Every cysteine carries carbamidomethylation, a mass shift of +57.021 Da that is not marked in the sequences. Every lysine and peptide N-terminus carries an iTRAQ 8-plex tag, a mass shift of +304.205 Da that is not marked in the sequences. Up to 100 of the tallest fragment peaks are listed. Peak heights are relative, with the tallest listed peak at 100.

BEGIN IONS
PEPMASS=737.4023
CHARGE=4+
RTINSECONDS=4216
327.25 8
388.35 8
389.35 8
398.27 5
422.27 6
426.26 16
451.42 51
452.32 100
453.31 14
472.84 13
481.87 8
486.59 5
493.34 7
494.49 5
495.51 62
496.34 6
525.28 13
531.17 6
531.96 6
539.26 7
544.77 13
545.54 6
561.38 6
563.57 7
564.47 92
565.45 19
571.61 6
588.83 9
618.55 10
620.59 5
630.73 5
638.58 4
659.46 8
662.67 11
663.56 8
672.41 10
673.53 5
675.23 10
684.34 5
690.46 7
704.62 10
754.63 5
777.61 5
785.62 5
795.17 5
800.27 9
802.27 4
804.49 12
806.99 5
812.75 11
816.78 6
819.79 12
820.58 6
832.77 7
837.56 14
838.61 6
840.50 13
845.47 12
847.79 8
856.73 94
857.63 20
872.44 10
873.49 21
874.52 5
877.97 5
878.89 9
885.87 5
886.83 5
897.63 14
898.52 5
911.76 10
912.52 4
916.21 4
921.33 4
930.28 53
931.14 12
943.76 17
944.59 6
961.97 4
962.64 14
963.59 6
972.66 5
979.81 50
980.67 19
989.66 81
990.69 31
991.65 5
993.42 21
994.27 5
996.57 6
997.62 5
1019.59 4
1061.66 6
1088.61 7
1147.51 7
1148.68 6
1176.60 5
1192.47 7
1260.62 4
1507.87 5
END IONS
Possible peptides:
#1 M[+15.9949]PPSASAVDFFQLFVPDNVLK (firm, 99%)
Calculated monoisotopic mass: 2945.5822 Da | Error: -0.7 ppm | Explained intensity: 61% | From protein: PiggyBac transposable element derived 5 (Pgbd5, D3ZSZ4) | Neutral mass: 2945.580 Da | Residues whose order the peaks leave open: P2-A5, S6-A7, F11-Q12, P16-D17
Fragment matches: 452.32 = b1; 856.73 = b13++; 564.47 = y2; 989.66 = y6; 495.51 = y6++; 930.28 = b14++; 451.42 = y1; 979.81 = b15++; 990.69 = y6 isotope; 993.42 = y14++; 873.49 = b6-H2O; 565.45 = y2 isotope; 943.76 = y13++; 962.64 = b7; 453.31 = b1 isotope; 804.49 = b5; 662.67 = b10++; 812.75 = y11++; 618.55 = y8++ or a3; 675.23 = y9++; 588.83 = b9++; 800.27 = b12++; 663.56 = y3; 1061.66 = b8; 963.59 = b7 isotope; 874.52 = b6-H2O isotope; 1176.60 = b9; 972.66 = y6-NH3; 777.61 = y4

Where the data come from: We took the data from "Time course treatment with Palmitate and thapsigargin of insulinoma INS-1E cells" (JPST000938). The sample analysed here came from Rattus rattus. Digestion was done with trypsin. Fragmentation by CID; spectra measured on LTQ Orbitrap Velos. Expect fragment mass errors of up to 0.5 m/z.